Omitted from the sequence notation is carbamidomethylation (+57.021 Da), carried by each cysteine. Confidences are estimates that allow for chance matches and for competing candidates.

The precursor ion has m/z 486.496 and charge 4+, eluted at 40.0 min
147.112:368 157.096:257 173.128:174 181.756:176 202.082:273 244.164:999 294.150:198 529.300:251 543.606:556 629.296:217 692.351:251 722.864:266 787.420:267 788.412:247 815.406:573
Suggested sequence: LSNPSSKQGSQHYGVEPK (0.90)
Elemental formula: C83H131N25O29 | Theoretical neutral mass: 1941.9545 Da | Explained intensity: 67% | Cleavages seen: 6 of 17 | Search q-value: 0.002
Identified fragments: y1 (147.112); internal GV (157.096); a2 (173.128); internal SN (202.082); y2 (244.164); y5 (529.300); y15^3 (543.606); y6 (692.351); y13^2 (722.864)

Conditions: Species listed for the study: Leishmania tarentolae and Trypanosoma cruzi cruzi. Proteins were digested with trypsin. The instrument in this experiment was Q Exactive.